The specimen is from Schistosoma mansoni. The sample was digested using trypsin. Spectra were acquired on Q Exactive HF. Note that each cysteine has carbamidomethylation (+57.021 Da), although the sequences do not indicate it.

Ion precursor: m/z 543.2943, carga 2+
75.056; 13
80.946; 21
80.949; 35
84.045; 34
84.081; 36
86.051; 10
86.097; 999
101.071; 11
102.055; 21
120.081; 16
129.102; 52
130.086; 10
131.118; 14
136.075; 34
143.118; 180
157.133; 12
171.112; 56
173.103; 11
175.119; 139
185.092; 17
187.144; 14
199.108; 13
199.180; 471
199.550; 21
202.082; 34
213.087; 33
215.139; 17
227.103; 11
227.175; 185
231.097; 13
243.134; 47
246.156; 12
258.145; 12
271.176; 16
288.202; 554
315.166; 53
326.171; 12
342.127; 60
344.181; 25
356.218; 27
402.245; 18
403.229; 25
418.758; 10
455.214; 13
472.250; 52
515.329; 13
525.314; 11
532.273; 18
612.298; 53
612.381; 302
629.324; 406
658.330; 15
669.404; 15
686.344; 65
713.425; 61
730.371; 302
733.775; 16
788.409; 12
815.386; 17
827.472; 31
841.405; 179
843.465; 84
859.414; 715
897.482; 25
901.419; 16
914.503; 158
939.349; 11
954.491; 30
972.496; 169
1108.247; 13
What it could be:
  ILETPEDIR: almost certain
Modified residues: none | Formula: C47H80N12O17 | Precursor mass error: -2.2 ppm | Share of listed intensity explained: 75% | Protein match: Spectrin alpha chain (A0A5K4F8H0) | Position in protein: 10-18 | Precursor neutral mass: 1084.574 Da | Order taken from the database: none
Ions assigned: 84.045: immonium E-H2O | 86.097: immonium L/I | 102.055: immonium E | 175.119: y1 | 199.108: int TP | 199.180: a2 | 213.087: int ET-H2O | 215.139: int LE-CO | 227.103: int PE | 227.175: b2 | 231.097: int ET | 243.134: int LE | 271.176: y2-NH3 | 288.202: y2 | 315.166: y5 2+ | 326.171: int LET-H2O | 342.127: int PED | 344.181: int LET | 356.218: b3 | 403.229: y3 | 455.214: int PEDI | 532.273: y4 | 612.298: y5-NH3 | 629.324: y5 | 730.371: y6 | 841.405: y7-H2O | 859.414: y7 | 954.491: y8-H2O | 972.496: y8
Likely also present: GISNTPINLR (2+), giving 171.112: b2 | 258.145: b3 | 402.245: y3 | 515.329: y4 | 612.381: y5 | 713.425: y6 | 827.472: y7 | 914.503: y8